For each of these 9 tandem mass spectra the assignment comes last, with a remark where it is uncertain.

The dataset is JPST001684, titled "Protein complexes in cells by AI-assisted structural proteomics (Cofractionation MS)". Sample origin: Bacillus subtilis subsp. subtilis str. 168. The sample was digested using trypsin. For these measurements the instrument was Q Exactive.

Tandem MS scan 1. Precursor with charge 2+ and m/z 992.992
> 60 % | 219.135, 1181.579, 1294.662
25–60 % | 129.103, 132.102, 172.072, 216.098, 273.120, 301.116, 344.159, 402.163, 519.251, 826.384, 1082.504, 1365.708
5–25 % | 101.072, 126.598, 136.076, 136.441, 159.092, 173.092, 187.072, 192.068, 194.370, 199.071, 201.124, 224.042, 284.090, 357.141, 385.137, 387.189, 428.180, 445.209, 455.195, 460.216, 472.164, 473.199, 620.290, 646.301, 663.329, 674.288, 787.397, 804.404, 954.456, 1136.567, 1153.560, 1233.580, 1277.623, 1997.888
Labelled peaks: 132.102 -> y1, 219.135 -> y2, 519.251 -> y5, 620.290 -> y6, 804.404 -> y8, 663.329 -> b5, 826.384 -> b6, 954.456 -> b7, 1082.504 -> b8, 1181.579 -> b9, 1294.662 -> b10, 1365.708 -> b11, 201.124 -> y2-H2O, 387.189 -> y4-H2O, 674.288 -> y7-NH3, 787.397 -> y8-NH3, 460.216 -> b4-NH3, 646.301 -> b5-NH3, 1277.623 -> b10-NH3, 172.072 -> int. NG, 173.092 -> int. AT, 187.072 -> int. GE, 216.098 -> int. TN, 273.120 -> int. TNG, 301.116 -> int. NGE, 344.159 -> int. ATNG, 402.163 -> int. TNGE, 101.072 -> imm Q, 136.076 -> imm Y, 159.092 -> imm W
Leading candidate: KSFNWYQQVIATNGESL
Match confidence: weak, 50%
Runners-up: KSFNWYQQVIATNGESI [weak, 50%]
Measured neutral mass: 1983.969 Da

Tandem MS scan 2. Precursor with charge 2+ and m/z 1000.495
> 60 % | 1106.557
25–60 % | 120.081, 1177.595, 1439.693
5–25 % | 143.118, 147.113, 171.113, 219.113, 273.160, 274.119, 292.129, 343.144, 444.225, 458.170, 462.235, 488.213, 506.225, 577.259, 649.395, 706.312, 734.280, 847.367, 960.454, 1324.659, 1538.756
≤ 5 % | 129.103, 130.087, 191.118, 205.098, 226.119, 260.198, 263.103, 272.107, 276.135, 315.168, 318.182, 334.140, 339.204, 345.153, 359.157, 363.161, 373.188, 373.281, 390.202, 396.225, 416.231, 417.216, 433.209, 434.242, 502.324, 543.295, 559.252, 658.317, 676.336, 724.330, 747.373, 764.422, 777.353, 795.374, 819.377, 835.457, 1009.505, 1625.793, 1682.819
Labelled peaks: 147.113 -> y1, 260.198 -> y2, 373.281 -> y3, 502.324 -> y4, 649.395 -> y5, 764.422 -> y6, 835.457 -> y7, 1009.505 -> y8, 1106.557 -> y9, 1177.595 -> y10, 1324.659 -> y11, 1439.693 -> y12, 1538.756 -> y13, 1625.793 -> y14, 1682.819 -> y15, 171.113 -> b2, 318.182 -> b3, 462.235 -> b5, 676.336 -> b7, 129.103 -> y1-H2O, 130.087 -> y1-NH3, 444.225 -> b5-H2O, 543.295 -> b6-H2O, 658.317 -> b7-H2O, 143.118 -> a2, 434.242 -> a5, 191.118 -> int. AF-CO, 205.098 -> int. FG, 219.113 -> int. AF, 263.103 -> int. DF, 272.107 -> int. PC[+71.0371], 274.119 -> int. FGS-H2O, 276.135 -> int. AFG, 292.129 -> int. FGS, 334.140 -> int. DFA, 343.144 -> int. APC[+71.0371], 359.157 -> int. GSVD, 390.202 -> int. FEL, 433.209 -> int. VDFA, 458.170 -> int. PC[+71.0371]AD, 734.280 -> int. PC[+71.0371]ADFE, 120.081 -> imm F
Leading candidate: VAFGSVDFAPC[+71.0371]ADFELLK
Match confidence: strong, 90%
Runners-up: n/a
Measured neutral mass: 1998.975 Da

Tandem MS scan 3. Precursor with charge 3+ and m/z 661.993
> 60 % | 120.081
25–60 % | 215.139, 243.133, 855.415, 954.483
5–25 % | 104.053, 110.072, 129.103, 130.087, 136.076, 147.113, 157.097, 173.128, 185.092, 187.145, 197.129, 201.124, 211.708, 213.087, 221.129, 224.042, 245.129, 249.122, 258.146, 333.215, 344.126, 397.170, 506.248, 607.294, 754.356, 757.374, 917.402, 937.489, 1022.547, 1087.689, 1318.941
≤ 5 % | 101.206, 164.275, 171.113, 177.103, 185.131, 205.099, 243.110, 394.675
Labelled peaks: 147.113 -> y1, 506.248 -> y4, 607.294 -> y5, 754.356 -> y6, 855.415 -> y7, 954.483 -> y8, 243.133 -> b2, 917.402 -> b8, 129.103 -> y1-H2O, 130.087 -> y1-NH3, 258.146 -> y2-H2O, 215.139 -> a2, 157.097 -> int. PS-CO, 173.128 -> int. VT-CO, 185.092 -> int. PS, 201.124 -> int. VT, 213.087 -> int. PD, 221.129 -> int. TF-CO, 245.129 -> int. FP, 249.122 -> int. TF, 344.126 -> int. PDM, 397.170 -> int. PSPD, 104.053 -> imm M, 120.081 -> imm F
Leading candidate: ELFPSPDMIVTFTTEEK
Match confidence: very strong, 99%
Runners-up: n/a
Measured neutral mass: 1982.957 Da

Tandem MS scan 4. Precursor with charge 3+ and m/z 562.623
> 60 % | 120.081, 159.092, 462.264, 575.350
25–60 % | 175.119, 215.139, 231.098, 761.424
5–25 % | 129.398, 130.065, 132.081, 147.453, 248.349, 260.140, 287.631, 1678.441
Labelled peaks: 175.119 -> y1, 462.264 -> y4, 575.350 -> y5, 761.424 -> y6, 215.139 -> a2, 231.098 -> int. TE, 120.081 -> imm F, 159.092 -> imm W
Leading candidate: ELTEFGFTWLTSVR
Match confidence: strong, 90%
Runners-up: n/a
Measured neutral mass: 1684.847 Da

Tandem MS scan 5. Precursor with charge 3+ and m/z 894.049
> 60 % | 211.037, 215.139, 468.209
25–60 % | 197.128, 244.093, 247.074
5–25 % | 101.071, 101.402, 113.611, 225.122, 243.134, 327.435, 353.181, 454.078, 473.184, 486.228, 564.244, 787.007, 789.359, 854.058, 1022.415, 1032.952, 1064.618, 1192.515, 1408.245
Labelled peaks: 564.244 -> y4, 1022.415 -> y7, 1192.515 -> y9, 789.359 -> y13(2+), 243.134 -> b2, 486.228 -> b4, 225.122 -> b2-H2O, 353.181 -> b3-H2O, 468.209 -> b4-H2O, 215.139 -> a2, 244.093 -> int. QD, 247.074 -> int. DM, 101.071 -> imm Q
Leading candidate: EIQDMIEEDGQAEAVC[+71.0371]HFC[+71.0371]NEK
Match confidence: strong, 90%
Runners-up: n/a
Measured neutral mass: 2679.125 Da

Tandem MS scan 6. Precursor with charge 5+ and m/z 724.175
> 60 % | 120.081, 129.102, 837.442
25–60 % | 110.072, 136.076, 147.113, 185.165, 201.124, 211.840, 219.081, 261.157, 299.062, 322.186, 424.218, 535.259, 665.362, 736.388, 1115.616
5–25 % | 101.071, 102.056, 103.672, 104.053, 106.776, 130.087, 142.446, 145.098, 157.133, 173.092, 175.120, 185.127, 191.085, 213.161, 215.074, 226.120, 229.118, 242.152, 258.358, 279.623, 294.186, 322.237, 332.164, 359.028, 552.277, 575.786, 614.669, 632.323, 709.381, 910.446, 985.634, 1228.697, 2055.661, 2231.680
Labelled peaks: 147.113 -> y1, 261.157 -> y2, 424.218 -> y3, 552.277 -> y4, 665.362 -> y5, 736.388 -> y6, 837.442 -> y7, 185.127 -> b2, 322.186 -> b3, 129.102 -> y1-H2O, 130.087 -> y1-NH3, 535.259 -> y4-NH3, 575.786 -> b10-H2O(2+), 632.323 -> b11-H2O(2+), 157.133 -> a2, 145.098 -> int. TA-CO, 173.092 -> int. TA, 185.165 -> int. IV-CO, 201.124 -> int. SI, 213.161 -> int. IV, 229.118 -> int. EV, 242.152 -> int. IQ, 101.071 -> imm Q, 102.056 -> imm E, 104.053 -> imm M, 110.072 -> imm H, 120.081 -> imm F, 136.076 -> imm Y
Leading candidate: LAHPDREVYSIVGDGSFLMLHSELITAIQYNK
Match confidence: strong, 90%
Runners-up: n/a
Measured neutral mass: 3615.839 Da

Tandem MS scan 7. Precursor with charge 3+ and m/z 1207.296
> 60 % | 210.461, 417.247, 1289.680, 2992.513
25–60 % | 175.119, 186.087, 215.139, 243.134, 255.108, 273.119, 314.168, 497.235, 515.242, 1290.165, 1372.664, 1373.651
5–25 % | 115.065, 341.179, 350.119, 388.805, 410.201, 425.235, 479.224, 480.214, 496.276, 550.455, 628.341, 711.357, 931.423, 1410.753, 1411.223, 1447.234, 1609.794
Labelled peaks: 175.119 -> y1, 417.247 -> y3, 1372.664 -> y11, 1289.680 -> y22(2+), 1410.753 -> y24(2+), 2992.513 -> y26, 243.134 -> b2, 314.168 -> b3, 515.242 -> b5, 628.341 -> b6, 410.201 -> b4-H2O, 497.235 -> b5-H2O, 711.357 -> b7-H2O, 215.139 -> a2, 186.087 -> int. AN, 255.108 -> int. ANS-H2O, 273.119 -> int. ANS
Leading candidate: EIANSITANQPEAELIVLLIDERPEEVTDIER
Match confidence: strong, 90%
Runners-up: n/a
Measured neutral mass: 3618.866 Da

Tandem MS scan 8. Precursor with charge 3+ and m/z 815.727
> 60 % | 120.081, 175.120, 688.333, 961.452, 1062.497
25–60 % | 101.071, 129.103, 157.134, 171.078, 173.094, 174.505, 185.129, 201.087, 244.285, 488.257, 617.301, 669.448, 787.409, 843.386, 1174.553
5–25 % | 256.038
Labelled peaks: 175.120 -> y1, 488.257 -> y4, 617.301 -> y5, 688.333 -> y6, 787.409 -> y7, 961.452 -> y8, 1062.497 -> y9, 173.094 -> b2, 843.386 -> b9, 157.134 -> int. AL-CO, 185.129 -> int. AL, 201.087 -> int. EA, 101.071 -> imm Q
Leading candidate: ATQEAAAEALLADQTC[+71.0371]VAEQNAR
Match confidence: strong, 90%
Runners-up: n/a
Measured neutral mass: 2444.159 Da

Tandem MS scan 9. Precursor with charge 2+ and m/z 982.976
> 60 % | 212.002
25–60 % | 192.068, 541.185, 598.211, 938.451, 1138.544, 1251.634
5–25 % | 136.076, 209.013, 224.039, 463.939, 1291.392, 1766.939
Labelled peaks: 938.451 -> y8, 1138.544 -> y10, 1251.634 -> y11, 541.185 -> b5-NH3, 598.211 -> b6-NH3
Leading candidate: QEGNEGVLTVEVDAETFK
Match confidence: weak, 60%
Runners-up: n/a
Measured neutral mass: 1963.937 Da